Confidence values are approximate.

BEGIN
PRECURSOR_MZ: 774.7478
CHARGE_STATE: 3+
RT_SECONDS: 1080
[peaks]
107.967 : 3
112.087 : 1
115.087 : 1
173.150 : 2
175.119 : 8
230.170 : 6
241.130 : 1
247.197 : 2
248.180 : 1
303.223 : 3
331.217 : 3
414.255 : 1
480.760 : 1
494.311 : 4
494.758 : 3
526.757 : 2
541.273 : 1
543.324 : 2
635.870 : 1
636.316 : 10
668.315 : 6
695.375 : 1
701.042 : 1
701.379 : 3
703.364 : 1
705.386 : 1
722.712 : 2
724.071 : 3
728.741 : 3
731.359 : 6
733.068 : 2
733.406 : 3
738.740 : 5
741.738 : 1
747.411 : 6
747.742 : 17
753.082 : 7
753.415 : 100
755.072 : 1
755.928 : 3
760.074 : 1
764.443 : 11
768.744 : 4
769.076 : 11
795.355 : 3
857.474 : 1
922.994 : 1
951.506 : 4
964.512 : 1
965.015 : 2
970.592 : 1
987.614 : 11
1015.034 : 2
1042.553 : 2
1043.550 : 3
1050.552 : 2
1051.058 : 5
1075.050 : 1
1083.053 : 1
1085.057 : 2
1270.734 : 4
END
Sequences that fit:
1) [TMT6plex]-TM[Oxidation]MGETRPADSK[TMT6plex]PGTIR	0.80
2) [TMT6plex]-TMM[Oxidation]GETRPADSK[TMT6plex]PGTIR	0.15
Observed mass: 2321.222 Da
Matched peaks, taking the likeliest candidate: imm. R-NH3 (112.087), y1 (175.119), tag ion (230.170), a1 (303.223), b1 (331.217), b2-CH4SO (414.255), y7^2+ (494.311), b7^2+ (526.757), y5 (543.324), y10^2+ (635.870), b10^2+ (668.315), b5-CH4SO (731.359), p-CH4SO^3+ (753.415), y12-NH3^2+ (755.928), y12^2+ (764.443), p-H2O^3+ (768.744), p-NH3^3+ (769.076), b5 (795.355), y14^2+ (857.474), y15^2+ (922.994), y7-NH3 (970.592), y7 (987.614), y10 (1270.734)

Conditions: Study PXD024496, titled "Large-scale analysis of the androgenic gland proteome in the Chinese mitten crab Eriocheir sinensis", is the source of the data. Taxon: Eriocheir sinensis. Conditions of this sample: material: androgenic gland. Proteolysis was carried out with trypsin. Data were collected with HCD fragmentation on Q Exactive HF.